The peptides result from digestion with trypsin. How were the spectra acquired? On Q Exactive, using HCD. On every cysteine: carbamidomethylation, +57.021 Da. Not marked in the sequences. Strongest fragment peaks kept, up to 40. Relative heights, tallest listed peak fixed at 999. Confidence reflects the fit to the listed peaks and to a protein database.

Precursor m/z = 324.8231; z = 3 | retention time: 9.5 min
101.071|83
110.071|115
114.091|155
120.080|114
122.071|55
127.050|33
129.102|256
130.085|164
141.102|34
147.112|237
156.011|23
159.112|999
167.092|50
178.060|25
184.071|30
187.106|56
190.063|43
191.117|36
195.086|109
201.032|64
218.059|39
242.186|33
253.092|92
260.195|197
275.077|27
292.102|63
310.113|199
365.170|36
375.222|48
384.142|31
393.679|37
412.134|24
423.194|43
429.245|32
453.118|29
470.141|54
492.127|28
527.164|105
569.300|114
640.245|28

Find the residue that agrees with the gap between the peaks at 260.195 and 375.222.
The two peaks differ by 115.027; this matches aspartate (D), residue mass 115.027.

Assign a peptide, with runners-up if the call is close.
SVGCGHDLK (0.99)

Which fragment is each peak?
y1	147.11
y2	260.20
y3	375.22
y5	569.30
y6^2	365.17
y7^2	393.68
b2	187.11
y1-18	129.10
y1-17	130.09
y2-18	242.19
a2	159.11
internal GH-28	167.09
internal GC-28	190.06
internal GH	195.09
internal GC	218.06
internal HD	253.09
internal GCG	275.08
internal GHD	310.11
internal GCGH	412.13
internal GHDL	423.19
internal CGHD	470.14
Imm-H	110.07

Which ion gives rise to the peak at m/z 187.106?
What appears at m/z 187.106 is b2, namely the first 2 residues (SV), charge 1+.

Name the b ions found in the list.
b2.

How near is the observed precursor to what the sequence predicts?
We calculate m/z 324.8238, so the error is -2.0 ppm.